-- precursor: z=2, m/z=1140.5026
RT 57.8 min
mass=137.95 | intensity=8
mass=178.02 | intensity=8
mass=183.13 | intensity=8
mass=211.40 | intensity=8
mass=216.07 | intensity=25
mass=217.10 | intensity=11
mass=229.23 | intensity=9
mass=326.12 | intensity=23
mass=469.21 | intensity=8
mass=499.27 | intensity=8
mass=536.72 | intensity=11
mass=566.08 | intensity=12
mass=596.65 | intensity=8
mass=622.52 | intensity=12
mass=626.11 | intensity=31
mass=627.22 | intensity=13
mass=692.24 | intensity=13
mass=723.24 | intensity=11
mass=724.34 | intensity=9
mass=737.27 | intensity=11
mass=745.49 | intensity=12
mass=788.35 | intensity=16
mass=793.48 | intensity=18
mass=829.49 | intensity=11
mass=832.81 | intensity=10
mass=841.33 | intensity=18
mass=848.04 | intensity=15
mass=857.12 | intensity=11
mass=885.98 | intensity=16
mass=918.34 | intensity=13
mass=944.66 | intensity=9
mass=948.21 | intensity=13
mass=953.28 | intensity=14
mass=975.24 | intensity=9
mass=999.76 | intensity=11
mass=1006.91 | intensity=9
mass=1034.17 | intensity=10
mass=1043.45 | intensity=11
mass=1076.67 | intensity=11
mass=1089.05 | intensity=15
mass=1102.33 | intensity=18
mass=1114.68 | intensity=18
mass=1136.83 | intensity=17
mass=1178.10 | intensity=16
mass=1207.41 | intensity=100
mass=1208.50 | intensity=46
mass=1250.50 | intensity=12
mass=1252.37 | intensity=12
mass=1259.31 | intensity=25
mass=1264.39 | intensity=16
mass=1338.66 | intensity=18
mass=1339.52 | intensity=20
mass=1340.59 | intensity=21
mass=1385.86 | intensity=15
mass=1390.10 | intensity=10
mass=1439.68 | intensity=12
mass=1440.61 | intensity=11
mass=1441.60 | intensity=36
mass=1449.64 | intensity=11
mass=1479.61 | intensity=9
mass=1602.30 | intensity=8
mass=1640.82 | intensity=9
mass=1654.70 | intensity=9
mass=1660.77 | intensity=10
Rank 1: SQPLDSNVTMPSTEDEESWK [probable, 90%]
Mass error: +0.3 ppm
Backbone bonds with an ion: 5 of 19
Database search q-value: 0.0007
Precursor neutral mass: 2278.991 Da
Residues the ladder does not order: S1-Q2, P3-V8, P11-E14, D15-K20
Peaks accounted for: b2 = 216.07 | y6 = 793.48 | b8 = 841.33 | y10 = 1207.41 | y10+i = 1208.50 | y11 = 1338.66 | b13-18 = 1340.59 | y12 = 1439.68 | y12+i = 1440.61

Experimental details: Sample species: Xenopus laevis. Sample conditions: material: egg extract; extract: biotinylated H3.3 N-terminal tail peptide pull-down, streptavidin beads. Cleavage enzyme: trypsin. Mass spectrometer Orbitrap Fusion, fragmentation HCD. Fragment tolerance: 0.5 m/z.